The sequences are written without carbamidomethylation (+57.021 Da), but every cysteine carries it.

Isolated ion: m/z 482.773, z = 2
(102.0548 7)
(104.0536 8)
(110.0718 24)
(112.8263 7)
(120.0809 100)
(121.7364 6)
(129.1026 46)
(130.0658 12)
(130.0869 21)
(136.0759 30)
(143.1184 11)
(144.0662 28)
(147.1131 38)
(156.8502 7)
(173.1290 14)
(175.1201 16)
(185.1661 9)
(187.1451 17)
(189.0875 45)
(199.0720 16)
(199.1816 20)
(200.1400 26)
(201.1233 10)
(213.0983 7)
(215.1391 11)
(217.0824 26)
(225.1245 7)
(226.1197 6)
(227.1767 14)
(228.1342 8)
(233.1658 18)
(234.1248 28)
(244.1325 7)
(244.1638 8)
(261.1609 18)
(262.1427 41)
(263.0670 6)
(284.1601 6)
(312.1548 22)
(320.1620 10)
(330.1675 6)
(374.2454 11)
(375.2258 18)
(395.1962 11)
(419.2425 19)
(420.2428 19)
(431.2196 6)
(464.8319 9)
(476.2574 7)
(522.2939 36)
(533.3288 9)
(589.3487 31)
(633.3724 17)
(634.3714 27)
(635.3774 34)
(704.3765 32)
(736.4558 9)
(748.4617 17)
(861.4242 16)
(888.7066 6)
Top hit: DTLIFIDK (prob. 0.99)
Calculated monoisotopic mass: 963.5277 Da
Share of listed intensity explained: 44%
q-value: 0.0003
Precursor neutral mass: 963.531 Da
Order not fixed by the main ion series: D1-T2
Explained peaks:
- imm. F, 120.0809
- y_1-H2O, 129.1026
- a_2, 189.0875
- y_2, 262.1427
- y_1, 147.1131
- y_4, 522.2939
- y_5, 635.3774
- b_2, 217.0824
- b_3-H2O, 312.1548
- y_1-NH3, 130.0869
- y_3, 375.2258
- y_6, 748.4617
- b_2-H2O, 199.0720
- LIF internal, 374.2454
- y_2-H2O, 244.1325
- b_3, 330.1675

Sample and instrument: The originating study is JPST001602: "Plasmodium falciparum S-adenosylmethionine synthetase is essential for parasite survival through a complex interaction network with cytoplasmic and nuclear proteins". Experimental condition: organism: Plasmodium falciparum; strain: NF54; extract: streptavidin pull-down of biotinylated proteins; method: nanoLC-MS/MS Orbitrap Exploris 480 DDA positive mode. Digested with trypsin. Fragmentation mode: HCD.